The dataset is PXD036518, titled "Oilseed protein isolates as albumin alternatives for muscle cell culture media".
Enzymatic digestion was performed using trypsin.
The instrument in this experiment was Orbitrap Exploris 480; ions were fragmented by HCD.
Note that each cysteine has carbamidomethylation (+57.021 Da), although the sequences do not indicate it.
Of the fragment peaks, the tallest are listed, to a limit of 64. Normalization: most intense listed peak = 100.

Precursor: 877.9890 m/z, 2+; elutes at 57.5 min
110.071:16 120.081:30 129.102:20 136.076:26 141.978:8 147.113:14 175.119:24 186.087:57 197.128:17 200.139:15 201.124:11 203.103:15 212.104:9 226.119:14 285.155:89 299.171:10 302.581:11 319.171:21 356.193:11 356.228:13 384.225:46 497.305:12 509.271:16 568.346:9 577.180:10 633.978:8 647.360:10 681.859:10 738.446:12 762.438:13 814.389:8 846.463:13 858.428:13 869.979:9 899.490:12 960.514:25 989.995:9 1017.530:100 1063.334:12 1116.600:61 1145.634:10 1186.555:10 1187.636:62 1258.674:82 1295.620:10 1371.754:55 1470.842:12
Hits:
1) ANVVIAAVGNSLEVVGSR (0.99)
Mods: none
Order not shown by the fragments: A1-N2, S11-V15, G16-S17
What each peak is: {"1017.530": "y10+", "285.155": "b3+", "1258.674": "y13+", "1187.636": "y12+", "1116.600": "y11+", "186.087": "b2+", "1371.754": "y14+", "384.225": "b4+", "960.514": "y9+", "175.119": "y1+", "319.171": "y3+", "509.271": "y10++", "356.228": "a4+", "846.463": "y8+", "1470.842": "y15+", "738.446": "b8+", "497.305": "b5+", "201.124": "internal-SL", "299.171": "internal-AAVG", "568.346": "b6+"}